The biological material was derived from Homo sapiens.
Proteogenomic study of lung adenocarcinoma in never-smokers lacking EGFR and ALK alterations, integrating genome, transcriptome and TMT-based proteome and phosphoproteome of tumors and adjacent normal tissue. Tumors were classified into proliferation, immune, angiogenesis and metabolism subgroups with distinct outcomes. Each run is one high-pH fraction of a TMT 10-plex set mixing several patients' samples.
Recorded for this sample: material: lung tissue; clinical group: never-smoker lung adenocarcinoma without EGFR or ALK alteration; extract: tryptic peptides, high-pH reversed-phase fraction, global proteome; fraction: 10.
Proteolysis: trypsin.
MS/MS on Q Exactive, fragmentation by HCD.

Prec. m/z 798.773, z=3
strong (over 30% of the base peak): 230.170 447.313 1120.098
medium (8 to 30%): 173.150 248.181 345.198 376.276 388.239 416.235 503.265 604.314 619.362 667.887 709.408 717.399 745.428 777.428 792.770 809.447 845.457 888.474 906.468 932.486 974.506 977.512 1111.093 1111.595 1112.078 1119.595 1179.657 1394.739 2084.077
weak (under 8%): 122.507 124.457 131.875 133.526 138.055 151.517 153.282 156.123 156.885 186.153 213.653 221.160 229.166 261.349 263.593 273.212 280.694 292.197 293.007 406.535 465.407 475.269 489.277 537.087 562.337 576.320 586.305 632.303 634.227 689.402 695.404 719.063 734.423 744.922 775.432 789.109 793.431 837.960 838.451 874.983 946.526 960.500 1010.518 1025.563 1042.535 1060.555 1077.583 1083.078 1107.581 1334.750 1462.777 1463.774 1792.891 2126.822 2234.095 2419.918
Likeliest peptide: (+229.16)-DASTLQSQK(+229.16)AEGTGDAK(+229.16)
Assignment confidence: secure, 99%
Monoisotopic mass: 2393.3007 Da; Intensity explained: 58%; Protein: High mobility group nucleosome-binding domain-containing protein 4 (HMGN4, O00479); Protein's organism: Homo sapiens; Stretches of unproven order: none
Fragment annotation: 376.276 -> y1; 447.313 -> y2; 562.337 -> y3; 619.362 -> y4; 777.428 -> y6; 906.468 -> y7; 977.512 -> y8; 667.887 -> y9++; 775.432 -> y11++; 946.526 -> y14++; 1025.563 -> y16++; 345.198 -> b1; 416.235 -> b2; 503.265 -> b3; 604.314 -> b4; 717.399 -> b5; 845.457 -> b6; 932.486 -> b7; 1060.555 -> b8; 709.408 -> b9++; 744.922 -> b10++; 809.447 -> b11++; 837.960 -> b12++; 888.474 -> b13++; 974.506 -> b15++; 586.305 -> b4-H2O; 1042.535 -> b8-H2O; 388.239 -> a2; 475.269 -> a3; 576.320 -> a4; 689.402 -> a5; 792.770 -> parent-H2O+++; 230.170 -> whole tag